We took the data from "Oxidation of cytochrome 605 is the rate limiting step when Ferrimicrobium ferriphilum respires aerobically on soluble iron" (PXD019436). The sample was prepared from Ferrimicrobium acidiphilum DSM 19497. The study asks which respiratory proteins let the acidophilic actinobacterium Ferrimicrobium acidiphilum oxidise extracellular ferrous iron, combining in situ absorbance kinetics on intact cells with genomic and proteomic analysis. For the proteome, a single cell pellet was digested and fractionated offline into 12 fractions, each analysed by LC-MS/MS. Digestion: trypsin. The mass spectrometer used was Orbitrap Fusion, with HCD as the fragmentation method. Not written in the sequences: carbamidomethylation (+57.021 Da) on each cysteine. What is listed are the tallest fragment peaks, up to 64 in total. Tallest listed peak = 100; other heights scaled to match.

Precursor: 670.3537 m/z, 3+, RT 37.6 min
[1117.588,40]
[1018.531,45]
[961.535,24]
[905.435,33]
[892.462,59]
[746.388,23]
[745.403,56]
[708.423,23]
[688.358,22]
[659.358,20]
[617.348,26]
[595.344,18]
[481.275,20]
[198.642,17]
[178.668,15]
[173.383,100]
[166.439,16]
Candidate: KW[Dioxidation]TATAVDLVFGANSQLR
Certainty: 0.25
Peaks accounted for: [(617.35, "y5"), (688.36, "b13-NH3²⁺"), (745.40, "y7"), (892.46, "y8"), (905.44, "b8"), (1018.53, "b9"), (1117.59, "b10")]